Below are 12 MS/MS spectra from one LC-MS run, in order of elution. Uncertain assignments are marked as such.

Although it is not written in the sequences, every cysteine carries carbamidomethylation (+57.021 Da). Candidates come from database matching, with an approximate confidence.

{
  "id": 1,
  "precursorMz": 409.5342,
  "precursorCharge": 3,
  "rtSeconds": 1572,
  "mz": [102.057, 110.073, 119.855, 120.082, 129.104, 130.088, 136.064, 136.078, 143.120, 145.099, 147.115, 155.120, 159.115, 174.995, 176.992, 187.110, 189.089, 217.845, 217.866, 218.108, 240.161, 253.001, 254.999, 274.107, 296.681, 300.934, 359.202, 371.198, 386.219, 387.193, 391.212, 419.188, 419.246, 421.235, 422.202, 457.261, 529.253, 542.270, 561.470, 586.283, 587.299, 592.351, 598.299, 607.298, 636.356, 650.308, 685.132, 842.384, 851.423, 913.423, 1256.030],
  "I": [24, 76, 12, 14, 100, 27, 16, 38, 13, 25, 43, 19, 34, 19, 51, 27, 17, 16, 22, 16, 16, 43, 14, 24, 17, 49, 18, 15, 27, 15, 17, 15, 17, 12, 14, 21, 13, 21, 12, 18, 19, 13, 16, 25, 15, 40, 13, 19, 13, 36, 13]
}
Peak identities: none made
Peptide call: no reliable match
Precursor neutral mass: 1225.581 Da

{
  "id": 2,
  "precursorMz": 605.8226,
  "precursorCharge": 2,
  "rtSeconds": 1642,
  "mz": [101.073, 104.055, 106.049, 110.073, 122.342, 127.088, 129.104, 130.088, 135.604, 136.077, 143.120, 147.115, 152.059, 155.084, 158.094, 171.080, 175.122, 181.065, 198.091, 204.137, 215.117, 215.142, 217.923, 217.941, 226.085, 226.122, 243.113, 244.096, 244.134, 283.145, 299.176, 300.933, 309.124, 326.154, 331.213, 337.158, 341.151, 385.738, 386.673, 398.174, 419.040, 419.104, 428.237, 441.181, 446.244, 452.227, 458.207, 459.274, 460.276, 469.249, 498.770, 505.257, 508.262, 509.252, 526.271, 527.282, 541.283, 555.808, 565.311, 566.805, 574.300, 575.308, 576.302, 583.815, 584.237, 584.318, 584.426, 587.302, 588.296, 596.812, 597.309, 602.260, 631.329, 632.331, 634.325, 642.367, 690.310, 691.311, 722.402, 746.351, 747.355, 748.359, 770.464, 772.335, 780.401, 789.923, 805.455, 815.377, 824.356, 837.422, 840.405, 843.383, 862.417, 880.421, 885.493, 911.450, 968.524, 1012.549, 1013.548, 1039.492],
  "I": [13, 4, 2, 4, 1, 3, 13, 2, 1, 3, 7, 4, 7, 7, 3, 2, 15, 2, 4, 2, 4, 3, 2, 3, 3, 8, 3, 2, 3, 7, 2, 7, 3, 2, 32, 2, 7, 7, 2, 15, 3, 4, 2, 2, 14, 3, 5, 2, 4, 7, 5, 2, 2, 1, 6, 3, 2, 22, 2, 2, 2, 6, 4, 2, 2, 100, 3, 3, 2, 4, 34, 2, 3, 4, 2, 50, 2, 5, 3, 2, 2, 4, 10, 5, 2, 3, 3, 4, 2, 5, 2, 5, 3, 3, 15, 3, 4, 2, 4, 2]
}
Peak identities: none made
Peptide call: no reliable match
Precursor neutral mass: 1209.631 Da

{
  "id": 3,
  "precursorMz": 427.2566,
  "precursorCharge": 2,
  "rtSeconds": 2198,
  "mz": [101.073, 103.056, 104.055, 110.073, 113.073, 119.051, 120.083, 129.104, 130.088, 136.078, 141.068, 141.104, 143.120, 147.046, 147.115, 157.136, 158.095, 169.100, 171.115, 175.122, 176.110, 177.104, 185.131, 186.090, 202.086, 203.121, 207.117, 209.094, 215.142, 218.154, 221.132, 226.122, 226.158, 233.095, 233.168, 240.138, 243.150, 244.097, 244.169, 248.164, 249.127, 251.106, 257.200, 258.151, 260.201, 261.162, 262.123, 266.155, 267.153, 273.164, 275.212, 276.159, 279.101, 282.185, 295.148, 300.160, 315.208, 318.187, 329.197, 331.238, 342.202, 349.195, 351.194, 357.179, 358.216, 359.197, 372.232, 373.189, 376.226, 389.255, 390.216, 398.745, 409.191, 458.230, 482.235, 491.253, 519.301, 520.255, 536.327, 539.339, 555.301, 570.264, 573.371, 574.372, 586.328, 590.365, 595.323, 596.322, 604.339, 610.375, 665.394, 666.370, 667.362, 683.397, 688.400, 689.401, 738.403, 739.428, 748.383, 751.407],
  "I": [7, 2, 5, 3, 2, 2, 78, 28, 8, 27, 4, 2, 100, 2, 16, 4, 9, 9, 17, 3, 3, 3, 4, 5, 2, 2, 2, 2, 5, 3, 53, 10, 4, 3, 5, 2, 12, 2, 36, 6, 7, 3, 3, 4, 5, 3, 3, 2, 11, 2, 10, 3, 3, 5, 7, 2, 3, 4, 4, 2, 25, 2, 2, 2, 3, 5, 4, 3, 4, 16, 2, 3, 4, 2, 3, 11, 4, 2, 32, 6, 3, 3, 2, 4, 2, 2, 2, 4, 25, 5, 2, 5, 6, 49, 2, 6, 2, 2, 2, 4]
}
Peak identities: 120.08 = imm(F), 129.10 = y1-H2O, 130.09 = y1-NH3, 143.12 = a2, 147.12 = y1, 171.12 = b2, 233.17 = LF-CO internal, 243.15 = NK internal, 257.20 = y2-H2O, 261.16 = LF internal, 262.12 = FN internal, 267.15 = FF-CO internal, 275.21 = y2, 295.15 = FF internal, 318.19 = b3, 342.20 = y5^2, 372.23 = y3-NH3, 389.26 = y3, 398.75 = y6^2, 409.19 = FFN internal, 519.30 = y4-NH3, 536.33 = y4, 666.37 = y5-NH3, 683.40 = y5
Peptide call: GLFFNKK
Confidence: 0.95
Other contenders: none found
Elemental formula: C42H64N10O9; Calculated mass: 852.4858 Da; Bond coverage: 6 of 6; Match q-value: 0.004; Precursor neutral mass: 852.499 Da; Residues whose order the peaks leave open: none

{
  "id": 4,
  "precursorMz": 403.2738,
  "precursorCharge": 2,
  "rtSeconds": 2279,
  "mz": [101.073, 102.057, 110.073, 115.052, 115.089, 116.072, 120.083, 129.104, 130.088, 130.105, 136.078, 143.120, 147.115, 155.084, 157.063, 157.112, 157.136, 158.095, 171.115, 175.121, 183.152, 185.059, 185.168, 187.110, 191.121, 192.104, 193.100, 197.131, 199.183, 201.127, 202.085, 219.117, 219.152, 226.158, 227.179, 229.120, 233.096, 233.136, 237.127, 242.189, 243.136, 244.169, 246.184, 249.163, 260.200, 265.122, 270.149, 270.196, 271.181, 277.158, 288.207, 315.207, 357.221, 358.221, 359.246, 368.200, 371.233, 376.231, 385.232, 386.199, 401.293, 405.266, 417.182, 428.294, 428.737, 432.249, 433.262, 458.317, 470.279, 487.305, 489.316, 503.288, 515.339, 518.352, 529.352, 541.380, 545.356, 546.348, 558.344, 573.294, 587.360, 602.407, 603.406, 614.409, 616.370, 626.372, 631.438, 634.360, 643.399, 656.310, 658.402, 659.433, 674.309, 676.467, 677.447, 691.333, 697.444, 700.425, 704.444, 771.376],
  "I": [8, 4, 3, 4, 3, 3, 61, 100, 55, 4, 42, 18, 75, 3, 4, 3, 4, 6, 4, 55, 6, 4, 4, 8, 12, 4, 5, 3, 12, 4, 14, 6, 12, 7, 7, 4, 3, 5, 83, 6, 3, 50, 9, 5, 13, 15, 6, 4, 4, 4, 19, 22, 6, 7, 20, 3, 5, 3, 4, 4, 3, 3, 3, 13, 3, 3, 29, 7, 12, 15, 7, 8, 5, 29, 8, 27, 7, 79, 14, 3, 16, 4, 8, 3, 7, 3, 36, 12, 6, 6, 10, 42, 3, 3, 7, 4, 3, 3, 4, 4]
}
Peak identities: none made
Peptide call: unassigned
Precursor neutral mass: 804.533 Da

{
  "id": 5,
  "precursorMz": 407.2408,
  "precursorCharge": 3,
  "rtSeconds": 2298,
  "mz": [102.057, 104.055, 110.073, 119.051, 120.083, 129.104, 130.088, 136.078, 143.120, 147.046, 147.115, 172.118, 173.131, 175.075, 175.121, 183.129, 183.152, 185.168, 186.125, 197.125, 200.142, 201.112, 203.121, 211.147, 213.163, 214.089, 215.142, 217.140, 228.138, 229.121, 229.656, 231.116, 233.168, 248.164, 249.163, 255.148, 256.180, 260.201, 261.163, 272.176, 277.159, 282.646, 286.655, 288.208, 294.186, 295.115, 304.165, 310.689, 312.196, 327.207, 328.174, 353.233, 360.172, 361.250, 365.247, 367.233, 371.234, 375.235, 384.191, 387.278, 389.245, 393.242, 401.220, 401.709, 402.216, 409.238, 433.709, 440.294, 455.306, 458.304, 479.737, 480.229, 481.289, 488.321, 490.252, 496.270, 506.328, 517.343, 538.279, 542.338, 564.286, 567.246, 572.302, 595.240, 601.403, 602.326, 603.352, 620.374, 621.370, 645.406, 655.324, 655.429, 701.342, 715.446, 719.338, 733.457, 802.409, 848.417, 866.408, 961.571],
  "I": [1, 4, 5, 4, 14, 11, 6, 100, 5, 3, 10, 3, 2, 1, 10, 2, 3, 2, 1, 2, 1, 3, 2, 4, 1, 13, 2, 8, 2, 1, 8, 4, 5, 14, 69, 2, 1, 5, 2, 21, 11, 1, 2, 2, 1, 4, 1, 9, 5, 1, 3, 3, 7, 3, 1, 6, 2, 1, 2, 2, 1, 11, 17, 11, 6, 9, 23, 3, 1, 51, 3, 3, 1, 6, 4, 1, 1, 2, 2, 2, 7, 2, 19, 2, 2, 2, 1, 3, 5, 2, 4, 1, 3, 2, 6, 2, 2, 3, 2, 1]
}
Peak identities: none made
Peptide call: no peptide assigned
Precursor neutral mass: 1218.701 Da

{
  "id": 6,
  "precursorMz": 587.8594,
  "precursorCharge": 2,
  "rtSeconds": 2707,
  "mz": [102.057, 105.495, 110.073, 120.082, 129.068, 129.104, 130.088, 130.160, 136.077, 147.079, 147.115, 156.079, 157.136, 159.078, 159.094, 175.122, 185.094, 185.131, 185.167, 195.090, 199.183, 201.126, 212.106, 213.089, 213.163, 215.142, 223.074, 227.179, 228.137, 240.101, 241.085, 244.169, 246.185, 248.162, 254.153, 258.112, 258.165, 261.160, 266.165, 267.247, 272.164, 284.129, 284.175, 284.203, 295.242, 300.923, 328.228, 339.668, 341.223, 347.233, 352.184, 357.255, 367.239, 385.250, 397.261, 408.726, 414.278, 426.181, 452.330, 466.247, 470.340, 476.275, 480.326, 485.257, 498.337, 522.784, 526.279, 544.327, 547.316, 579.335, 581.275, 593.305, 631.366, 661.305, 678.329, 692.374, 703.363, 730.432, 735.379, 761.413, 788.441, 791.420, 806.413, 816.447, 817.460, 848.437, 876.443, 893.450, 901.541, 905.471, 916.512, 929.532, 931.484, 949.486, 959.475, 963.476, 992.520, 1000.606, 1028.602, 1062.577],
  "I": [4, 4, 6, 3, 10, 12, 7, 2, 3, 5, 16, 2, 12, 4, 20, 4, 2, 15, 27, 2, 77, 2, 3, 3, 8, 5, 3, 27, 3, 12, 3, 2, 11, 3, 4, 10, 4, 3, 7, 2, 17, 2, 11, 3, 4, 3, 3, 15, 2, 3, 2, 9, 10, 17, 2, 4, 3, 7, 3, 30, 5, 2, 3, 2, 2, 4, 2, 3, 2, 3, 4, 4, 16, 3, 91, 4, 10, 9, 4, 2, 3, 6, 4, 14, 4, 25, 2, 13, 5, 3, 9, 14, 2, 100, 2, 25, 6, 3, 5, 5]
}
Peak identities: none made
Peptide call: no confident match
Precursor neutral mass: 1173.704 Da

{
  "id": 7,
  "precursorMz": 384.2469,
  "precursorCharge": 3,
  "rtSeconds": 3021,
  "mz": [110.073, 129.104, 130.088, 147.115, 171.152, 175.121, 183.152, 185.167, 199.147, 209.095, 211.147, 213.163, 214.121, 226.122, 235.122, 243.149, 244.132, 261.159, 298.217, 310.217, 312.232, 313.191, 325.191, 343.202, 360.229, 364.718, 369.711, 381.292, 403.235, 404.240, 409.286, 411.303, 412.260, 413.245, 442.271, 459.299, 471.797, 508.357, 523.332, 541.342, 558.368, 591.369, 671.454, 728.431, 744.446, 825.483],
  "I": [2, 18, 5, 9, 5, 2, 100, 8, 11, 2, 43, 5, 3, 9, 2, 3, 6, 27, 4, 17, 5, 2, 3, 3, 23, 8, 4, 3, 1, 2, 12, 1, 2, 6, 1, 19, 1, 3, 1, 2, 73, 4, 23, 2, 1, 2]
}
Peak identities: none made
Peptide call: no peptide assigned
Precursor neutral mass: 1149.719 Da

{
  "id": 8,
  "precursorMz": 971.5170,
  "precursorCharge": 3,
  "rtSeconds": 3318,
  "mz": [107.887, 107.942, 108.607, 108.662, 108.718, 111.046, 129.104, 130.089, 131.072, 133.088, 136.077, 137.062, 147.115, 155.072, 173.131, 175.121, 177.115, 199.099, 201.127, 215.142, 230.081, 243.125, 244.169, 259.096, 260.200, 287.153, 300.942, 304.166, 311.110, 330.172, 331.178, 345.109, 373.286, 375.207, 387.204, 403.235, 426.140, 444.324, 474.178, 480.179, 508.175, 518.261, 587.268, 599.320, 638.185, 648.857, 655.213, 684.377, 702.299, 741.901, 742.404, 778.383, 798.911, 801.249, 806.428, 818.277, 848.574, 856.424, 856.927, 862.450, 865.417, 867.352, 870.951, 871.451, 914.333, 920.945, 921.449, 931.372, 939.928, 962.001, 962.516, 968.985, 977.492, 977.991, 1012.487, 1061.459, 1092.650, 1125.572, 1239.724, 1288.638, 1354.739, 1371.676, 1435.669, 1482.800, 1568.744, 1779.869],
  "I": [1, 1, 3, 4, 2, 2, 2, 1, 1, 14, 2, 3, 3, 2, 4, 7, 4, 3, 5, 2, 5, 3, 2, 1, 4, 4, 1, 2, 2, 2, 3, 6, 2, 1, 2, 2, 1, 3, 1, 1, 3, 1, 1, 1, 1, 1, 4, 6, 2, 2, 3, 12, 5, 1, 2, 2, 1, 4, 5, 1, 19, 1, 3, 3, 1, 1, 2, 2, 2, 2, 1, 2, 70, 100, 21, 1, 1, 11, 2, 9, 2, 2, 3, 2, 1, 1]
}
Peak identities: none made
Peptide call: no peptide assigned
Precursor neutral mass: 2911.529 Da

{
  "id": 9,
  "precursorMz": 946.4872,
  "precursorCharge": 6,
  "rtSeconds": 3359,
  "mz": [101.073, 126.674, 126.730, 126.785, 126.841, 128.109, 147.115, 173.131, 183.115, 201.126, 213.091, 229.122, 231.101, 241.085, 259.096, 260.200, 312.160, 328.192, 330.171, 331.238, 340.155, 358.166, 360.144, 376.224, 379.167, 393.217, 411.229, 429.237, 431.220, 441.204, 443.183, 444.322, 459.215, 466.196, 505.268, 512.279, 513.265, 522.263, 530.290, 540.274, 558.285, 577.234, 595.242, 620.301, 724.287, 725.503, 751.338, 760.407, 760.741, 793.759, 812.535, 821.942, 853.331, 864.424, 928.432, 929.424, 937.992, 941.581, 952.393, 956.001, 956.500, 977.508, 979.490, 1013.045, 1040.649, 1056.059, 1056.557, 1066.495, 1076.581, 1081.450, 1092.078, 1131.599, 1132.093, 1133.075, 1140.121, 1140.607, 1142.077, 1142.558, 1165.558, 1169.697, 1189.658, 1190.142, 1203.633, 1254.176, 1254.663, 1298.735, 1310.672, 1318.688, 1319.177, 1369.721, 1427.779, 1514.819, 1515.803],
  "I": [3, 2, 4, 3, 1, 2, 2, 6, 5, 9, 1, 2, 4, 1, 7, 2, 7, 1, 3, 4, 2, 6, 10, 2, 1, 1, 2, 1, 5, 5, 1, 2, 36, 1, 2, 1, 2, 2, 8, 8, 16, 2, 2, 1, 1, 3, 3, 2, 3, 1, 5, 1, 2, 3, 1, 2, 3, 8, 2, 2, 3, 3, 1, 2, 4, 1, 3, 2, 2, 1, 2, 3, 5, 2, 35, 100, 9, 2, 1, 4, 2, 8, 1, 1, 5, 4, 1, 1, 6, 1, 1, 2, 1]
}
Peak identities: none made
Peptide call: none found
Precursor neutral mass: 5672.880 Da

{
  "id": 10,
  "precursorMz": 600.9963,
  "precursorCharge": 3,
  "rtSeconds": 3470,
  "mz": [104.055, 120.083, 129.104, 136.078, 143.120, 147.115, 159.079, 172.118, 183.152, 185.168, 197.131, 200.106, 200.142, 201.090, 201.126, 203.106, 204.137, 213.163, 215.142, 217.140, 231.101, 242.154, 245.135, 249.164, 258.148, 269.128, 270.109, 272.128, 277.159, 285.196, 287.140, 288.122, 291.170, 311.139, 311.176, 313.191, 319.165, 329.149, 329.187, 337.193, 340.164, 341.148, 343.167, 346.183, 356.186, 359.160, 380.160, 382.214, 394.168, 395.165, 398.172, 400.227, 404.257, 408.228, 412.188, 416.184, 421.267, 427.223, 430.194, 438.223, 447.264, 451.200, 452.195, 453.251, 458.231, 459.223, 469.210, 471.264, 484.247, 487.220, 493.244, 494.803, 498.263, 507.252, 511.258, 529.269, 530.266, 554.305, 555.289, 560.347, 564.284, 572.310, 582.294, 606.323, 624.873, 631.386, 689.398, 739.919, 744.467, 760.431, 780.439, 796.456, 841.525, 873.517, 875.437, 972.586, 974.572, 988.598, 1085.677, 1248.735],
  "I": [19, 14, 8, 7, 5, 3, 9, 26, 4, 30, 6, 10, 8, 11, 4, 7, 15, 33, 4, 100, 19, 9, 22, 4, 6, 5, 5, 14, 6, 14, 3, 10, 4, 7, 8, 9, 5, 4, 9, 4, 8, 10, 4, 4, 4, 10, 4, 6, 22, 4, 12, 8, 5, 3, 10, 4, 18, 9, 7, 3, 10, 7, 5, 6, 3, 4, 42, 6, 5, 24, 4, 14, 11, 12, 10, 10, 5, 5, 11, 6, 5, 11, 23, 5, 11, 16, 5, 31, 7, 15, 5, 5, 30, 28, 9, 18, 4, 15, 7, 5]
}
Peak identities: none made
Peptide call: no confident match
Precursor neutral mass: 1799.967 Da

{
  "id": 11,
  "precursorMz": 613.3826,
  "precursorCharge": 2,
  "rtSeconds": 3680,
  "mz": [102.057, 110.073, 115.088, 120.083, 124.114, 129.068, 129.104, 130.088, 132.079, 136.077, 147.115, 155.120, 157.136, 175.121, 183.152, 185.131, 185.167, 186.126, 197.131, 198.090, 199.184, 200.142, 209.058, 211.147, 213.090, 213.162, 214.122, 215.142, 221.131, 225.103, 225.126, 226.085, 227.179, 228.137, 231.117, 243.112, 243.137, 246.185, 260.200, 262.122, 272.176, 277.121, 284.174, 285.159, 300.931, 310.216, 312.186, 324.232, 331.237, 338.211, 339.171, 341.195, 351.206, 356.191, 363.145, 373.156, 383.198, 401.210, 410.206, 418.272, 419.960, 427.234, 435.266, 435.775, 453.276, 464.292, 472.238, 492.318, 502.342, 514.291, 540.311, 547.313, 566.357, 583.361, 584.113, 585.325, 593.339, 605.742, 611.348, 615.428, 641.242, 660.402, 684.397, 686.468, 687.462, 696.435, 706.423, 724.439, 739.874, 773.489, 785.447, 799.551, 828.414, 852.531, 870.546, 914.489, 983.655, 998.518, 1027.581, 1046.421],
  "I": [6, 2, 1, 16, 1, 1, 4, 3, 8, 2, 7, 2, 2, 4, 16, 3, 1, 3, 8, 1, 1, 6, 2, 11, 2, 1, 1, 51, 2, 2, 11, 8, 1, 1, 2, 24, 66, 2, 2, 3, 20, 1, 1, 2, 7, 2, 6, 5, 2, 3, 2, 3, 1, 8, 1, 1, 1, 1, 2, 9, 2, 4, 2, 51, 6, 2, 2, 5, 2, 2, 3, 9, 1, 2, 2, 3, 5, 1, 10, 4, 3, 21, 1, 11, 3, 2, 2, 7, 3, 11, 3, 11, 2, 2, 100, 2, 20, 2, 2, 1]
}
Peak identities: 102.06 = a1, 129.10 = y1-H2O, 130.09 = y1-NH3, 147.12 = y1, 157.14 = AI-CO internal, 183.15 = LP-CO internal, 185.13 = AI internal, 199.18 = LL-CO internal, 211.15 = LP internal, 215.14 = a2, 225.13 = b2-H2O, 227.18 = LL internal, 243.14 = b2, 260.20 = y2, 324.23 = LLP internal, 331.24 = y3, 338.21 = b3-H2O, 401.21 = LESA internal, 418.27 = y4, 435.27 = b4-H2O, 435.78 = y8^2, 453.28 = b4, 492.32 = y9^2, 540.31 = PLLES internal, 547.31 = y5, 611.35 = PLLESA internal, 660.40 = y6, 773.49 = y7, 852.53 = y8-H2O, 870.55 = y8
Peptide call: ELLPLLESAIK
Confidence: 0.99
Other contenders: none found
Elemental formula: C57H100N12O17; Calculated mass: 1224.7329 Da; Bond coverage: 9 of 10; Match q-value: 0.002; Precursor neutral mass: 1224.751 Da; Residues whose order the peaks leave open: E1-L2
Another precursor seems to contribute: NQIAIALTLLR, charge 2, m/z 613.39; its peaks: 175.12 = y1, 243.11 = b2, 427.23 = b4, 502.34 = y4, 615.43 = y5, 686.47 = y6, 799.55 = y7

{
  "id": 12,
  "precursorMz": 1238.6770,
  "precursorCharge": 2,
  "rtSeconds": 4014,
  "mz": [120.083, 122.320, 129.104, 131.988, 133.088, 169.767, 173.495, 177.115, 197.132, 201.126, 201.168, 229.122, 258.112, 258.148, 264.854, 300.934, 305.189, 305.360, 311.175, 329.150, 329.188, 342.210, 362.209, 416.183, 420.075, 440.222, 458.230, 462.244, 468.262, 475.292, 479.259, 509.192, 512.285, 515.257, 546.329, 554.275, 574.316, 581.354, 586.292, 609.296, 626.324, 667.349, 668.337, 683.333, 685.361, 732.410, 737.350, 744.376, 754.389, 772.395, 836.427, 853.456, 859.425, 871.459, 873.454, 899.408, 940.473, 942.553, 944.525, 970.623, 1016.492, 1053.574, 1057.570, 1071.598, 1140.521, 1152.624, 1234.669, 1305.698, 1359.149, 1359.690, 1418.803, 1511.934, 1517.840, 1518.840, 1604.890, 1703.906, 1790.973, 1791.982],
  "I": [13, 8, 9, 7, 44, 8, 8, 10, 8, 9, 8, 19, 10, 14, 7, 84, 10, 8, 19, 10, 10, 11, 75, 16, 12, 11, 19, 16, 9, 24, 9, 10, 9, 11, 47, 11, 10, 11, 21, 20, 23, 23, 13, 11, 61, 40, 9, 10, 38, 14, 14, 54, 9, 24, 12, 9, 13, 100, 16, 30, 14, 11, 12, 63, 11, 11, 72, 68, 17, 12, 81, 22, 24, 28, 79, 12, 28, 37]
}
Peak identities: none made
Peptide call: unidentified
Precursor neutral mass: 2475.339 Da

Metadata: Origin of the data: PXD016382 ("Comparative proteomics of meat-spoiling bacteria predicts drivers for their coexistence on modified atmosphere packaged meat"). Sample details: material: bacterial cells; medium: meat simulation medium; time: exponential growth phase. Enzyme: trypsin. Data were collected with HCD fragmentation on Q Exactive HF-X.